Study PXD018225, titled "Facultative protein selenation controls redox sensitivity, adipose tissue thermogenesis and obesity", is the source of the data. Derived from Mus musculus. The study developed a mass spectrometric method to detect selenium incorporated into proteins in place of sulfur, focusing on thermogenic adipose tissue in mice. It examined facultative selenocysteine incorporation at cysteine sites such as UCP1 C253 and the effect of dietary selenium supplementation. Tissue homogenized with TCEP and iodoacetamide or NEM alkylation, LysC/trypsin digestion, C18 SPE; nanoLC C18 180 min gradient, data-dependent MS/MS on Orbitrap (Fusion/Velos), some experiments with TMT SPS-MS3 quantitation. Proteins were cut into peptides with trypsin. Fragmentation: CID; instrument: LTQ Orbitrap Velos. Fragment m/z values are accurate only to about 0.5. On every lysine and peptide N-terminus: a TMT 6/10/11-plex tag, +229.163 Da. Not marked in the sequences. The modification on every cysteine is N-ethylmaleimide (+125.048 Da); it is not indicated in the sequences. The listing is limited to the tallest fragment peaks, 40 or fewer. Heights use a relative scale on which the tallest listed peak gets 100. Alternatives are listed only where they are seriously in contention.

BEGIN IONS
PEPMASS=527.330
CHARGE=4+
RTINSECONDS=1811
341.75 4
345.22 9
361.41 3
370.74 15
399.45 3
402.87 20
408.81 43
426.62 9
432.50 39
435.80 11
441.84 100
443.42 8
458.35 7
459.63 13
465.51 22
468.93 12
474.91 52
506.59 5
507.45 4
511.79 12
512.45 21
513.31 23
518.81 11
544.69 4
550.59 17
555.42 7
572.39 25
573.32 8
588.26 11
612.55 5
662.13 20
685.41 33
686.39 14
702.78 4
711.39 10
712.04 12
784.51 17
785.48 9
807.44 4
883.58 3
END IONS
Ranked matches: {"KAVQHSNVVINLIGR": "almost certain, 99%"}
Calculated monoisotopic mass: 2105.2839 Da | Intensity explained: 62% | Bond coverage: 8 of 14 | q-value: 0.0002 | Source protein: NADH dehydrogenase [ubiquinone] 1 alpha subcomplex subunit 9, mitochondrial (Ndufa9, Q9DC69) | Residues: 118-132 | Taxon: Mus musculus | Neutral mass: 2105.291 Da
What each peak is:
mz,ion
345.22,y3
408.81,b7³⁺
441.84,b8³⁺
443.42,b4²⁺
458.35,y4
474.91,b9³⁺
511.79,b5²⁺
550.59,b11³⁺
572.39,y5
573.32,y5 iso1
588.26,b12³⁺
612.55,b7²⁺
662.13,b8²⁺
685.41,y6
686.39,y6 iso1
711.39,b9²⁺
784.51,y7
785.48,y7 iso1
883.58,y8